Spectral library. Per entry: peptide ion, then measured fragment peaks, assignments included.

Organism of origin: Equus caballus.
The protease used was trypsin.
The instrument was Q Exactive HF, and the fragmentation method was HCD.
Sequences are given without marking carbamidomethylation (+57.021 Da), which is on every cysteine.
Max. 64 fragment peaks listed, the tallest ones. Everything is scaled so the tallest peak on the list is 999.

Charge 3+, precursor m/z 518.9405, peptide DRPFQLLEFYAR
(158.0923 30) = y1-NH3
(167.0554 26)
(175.1189 178) = y1
(199.1806 39) = int LL-CO
(205.1141 17) = y3²⁺
(215.1392 50) = int LE-CO
(217.1338 28)
(227.1749 21) = int LL
(228.1536 25)
(229.1295 66) = y2-NH3
(231.1127 34)
(233.1649 28)
(235.1076 23) = int YA
(243.1340 60) = int LE
(244.6344 159)
(245.1329 38)
(246.1562 115) = y2
(249.1238 27) = int EF-CO
(255.1088 66) = b2-NH3
(267.1451 54)
(272.1355 83) = b2
(277.1182 38) = int EF
(278.6455 19) = y4²⁺
(281.0512 33)
(283.1443 36) = int FY-CO
(299.0618 128)
(300.1506 17)
(308.6638 67)
(311.1392 24) = int FY
(314.1475 30) = b5-NH3²⁺
(322.6613 200) = b5²⁺
(344.9766 27)
(356.6930 50)
(359.0294 22)
(365.2066 20)
(373.1866 46) = int PFQ
(379.2032 71) = b6²⁺
(392.1928 61) = y3-NH3
(409.2195 213) = y3
(415.0368 47)
(422.1725 25) = int EFY-H2O
(435.7460 16) = b7²⁺
(440.1824 20) = int EFY
(488.2624 42) = a4
(516.2566 251) = b4
(529.2893 21) = int RPFQ
(533.2831 221)
(539.2621 31) = y4-NH3
(556.2878 581) = y4
(616.3201 94) = a5
(644.3153 701) = b5
(667.3202 127) = y5-H2O
(685.3300 999) = y5
(712.3787 40)
(729.4040 331) = a6
(740.3740 51) = b6-NH3
(757.3990 616) = b6
(776.4662 31)
(798.4146 405) = y6
(842.4891 50) = a7
(870.4837 93) = b7
(911.4986 147) = y7
(971.5301 17) = a8
(999.5240 72) = b8
Estimated probability: 99%

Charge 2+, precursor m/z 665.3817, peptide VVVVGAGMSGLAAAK
(147.1129 45) = y1
(169.1337 40)
(171.1493 303) = a2
(185.1655 19)
(190.0648 19)
(197.1285 53)
(199.1443 497) = b2
(218.0596 318)
(220.0555 25)
(228.1640 54)
(253.1913 42)
(256.1655 45) = int VVG
(289.1884 31) = y3
(298.2127 250) = b3
(303.1486 151)
(305.1483 21)
(310.2138 40)
(327.1998 35)
(331.1438 999)
(333.1424 118)
(355.2346 34) = int VVVG
(360.2245 52) = y4
(372.1878 19)
(381.2483 30)
(389.2142 72)
(398.2751 20)
(402.2178 92)
(426.2702 37)
(430.2124 66)
(449.7556 27)
(450.2561 43)
(510.2910 34)
(518.2584 48)
(530.3316 32) = y6
(565.7498 22)
(589.2955 84)
(608.3175 22)
(614.2836 32)
(617.3685 68) = y7
(624.3341 24)
(645.3050 18)
(662.4091 19)
(685.3563 19)
(698.3096 23)
(702.3800 63)
(703.3833 84)
(716.3427 23)
(748.4064 37) = y8
(752.3962 27)
(753.3966 40)
(787.3831 19)
(801.4451 21)
(802.4521 33)
(805.4252 152) = y9
(876.4584 94) = y10
(881.4816 54)
(882.4778 75)
(898.4998 399)
(899.5031 792)
(933.4828 412) = y11
(997.5848 33)
(998.5729 85)
(1032.5510 204) = y12
(1131.6221 101) = y13
Estimated probability: 99%

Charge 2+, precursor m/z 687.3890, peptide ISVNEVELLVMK
(147.1126 207) = y1
(159.0915 339)
(159.1127 202)
(169.0967 128)
(173.1286 389) = a2
(175.1186 71)
(183.1130 191) = b2-H2O
(187.1081 102)
(201.1237 489) = b2
(214.1199 105)
(217.1342 119)
(228.1508 695)
(228.1834 999)
(232.1113 816)
(244.0923 219)
(245.1282 124)
(260.1068 519)
(263.1415 85)
(278.1526 304) = y2
(282.1816 286) = b3-H2O
(286.1028 79)
(301.1480 84) = int SVN
(343.1616 155) = int VNE
(356.2188 111) = int ELL
(361.0256 73)
(377.2212 242) = y3
(392.1967 81)
(397.2084 126) = b4-NH3
(407.1727 97)
(430.1939 80) = int SVNE
(447.2184 109)
(455.2843 111) = int VELL
(484.2470 75)
(490.3062 173) = y4
(584.3264 94)
(585.2922 80)
(603.3882 205) = y5
(609.3028 84)
(610.2853 171)
(613.2811 158)
(681.3709 221)
(698.3738 135)
(707.2537 130)
(723.3848 78)
(732.4423 343) = y6
(733.4318 184)
(752.4077 91)
(753.3899 125)
(797.4466 87)
(831.5063 402) = y7
(890.4597 89)
(932.4544 69)
(960.5403 182) = y8
(966.5101 90)
(967.4973 374)
(989.5280 76)
(1014.4789 71)
(1074.5822 599) = y9
(1114.5746 159)
(1115.5643 68)
(1173.6589 114) = y10
(1174.6670 127) = y10 isotope
(1226.5454 104)
(1260.6812 268) = y11
Estimated probability: 99%

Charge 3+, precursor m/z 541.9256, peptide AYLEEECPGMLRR
(157.1339 21)
(175.1190 177) = y1
(199.1801 75)
(207.1130 820) = a2
(215.1388 97) = int LE-CO
(227.1777 42)
(228.1479 71)
(228.1803 172)
(231.0984 27) = int EE-CO
(235.1078 306) = b2
(241.0830 69) = int EE-H2O
(243.1342 105) = int LE
(249.1606 83) = int YL-CO
(259.0919 68) = int EE
(277.1561 30) = int YL
(286.1228 27) = int PGM
(287.1628 123)
(290.0807 22) = int EC
(348.1916 32) = b3
(365.2145 85) = y6²⁺
(388.1349 21) = int EEE
(391.2085 56)
(401.1146 21)
(437.2161 23)
(445.2288 167) = y7²⁺
(476.2603 108)
(477.2713 21)
(501.2358 25) = y8-NH3²⁺
(504.2951 132)
(509.7497 123) = y8²⁺
(556.2950 51)
(565.2667 38) = y9-H2O²⁺
(565.7676 49) = y9-H2O²⁺ isotope
(573.3181 589)
(574.2804 284)
(574.7724 350)
(575.2656 142)
(605.3425 31)
(629.7880 116) = y10-H2O²⁺
(630.2878 137) = y10-H2O²⁺ isotope
(633.3369 205)
(638.7924 564) = y10²⁺
(639.2938 669) = y10²⁺ isotope
(677.8317 36)
(686.3315 31) = y11-H2O²⁺
(686.8290 31) = y11-H2O²⁺ isotope
(695.3345 734) = y11²⁺
(695.8354 999) = y11²⁺ isotope
(712.3946 129) = y6-NH3
(729.4161 49) = y6
(733.3478 111)
(734.3643 91)
(744.3790 107)
(762.3775 199)
(764.3932 23)
(776.8682 30) = y12²⁺
(777.3708 68)
(858.4210 87)
(862.3969 32)
(863.4180 90)
(872.4302 41) = y7-NH3
(873.4125 41)
(891.4225 211)
(1051.4645 26)
Estimated probability: 99%